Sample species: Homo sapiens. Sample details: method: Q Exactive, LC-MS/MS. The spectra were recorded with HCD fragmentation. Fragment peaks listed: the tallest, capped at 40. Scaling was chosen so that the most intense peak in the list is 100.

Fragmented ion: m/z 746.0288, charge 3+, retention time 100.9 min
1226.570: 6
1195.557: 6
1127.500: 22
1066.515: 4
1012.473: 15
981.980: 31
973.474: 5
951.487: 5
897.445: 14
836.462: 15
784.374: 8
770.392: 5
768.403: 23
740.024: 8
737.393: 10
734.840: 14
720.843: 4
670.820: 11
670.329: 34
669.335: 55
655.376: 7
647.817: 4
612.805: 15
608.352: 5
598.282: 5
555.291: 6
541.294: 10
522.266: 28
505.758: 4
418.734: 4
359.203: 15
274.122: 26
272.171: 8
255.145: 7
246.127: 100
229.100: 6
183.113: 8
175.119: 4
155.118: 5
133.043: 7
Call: C(cam)LPRKPEEVDDEVFYSPR, probability 99%
Modifications: carbamidomethylation on C1 | Calculated monoisotopic mass: 2235.0630 Da | Intensity explained: 78% | Protein match: Ornithine transcarbamylase, mitochondrial (OTC, P00480) | Protein positions: 303-320 | Species: Homo sapiens | Measured neutral mass: 2235.065 Da | Stretches of unproven order: C1-L2, P3-K5, P6-E8
Peak labels:
- a1, 133.043
- y1, 175.119
- a2, 246.127
- y2-NH3, 255.145
- y2, 272.171
- b2, 274.122
- y3, 359.203
- b8^2+, 505.758
- y4, 522.266
- b9^2+, 555.291
- internal-PRKPE, 608.352
- b10^2+, 612.805
- b5, 655.376
- y5, 669.335
- b12^2+, 734.840
- internal-PRKPEE, 737.393
- prec-H2O^3+, 740.024
- y6, 768.403
- b13^2+, 784.374
- y7, 897.445
- y16-NH3^2+, 973.474
- y16^2+, 981.980
- y8, 1012.473
- y9, 1127.500
- y10, 1226.570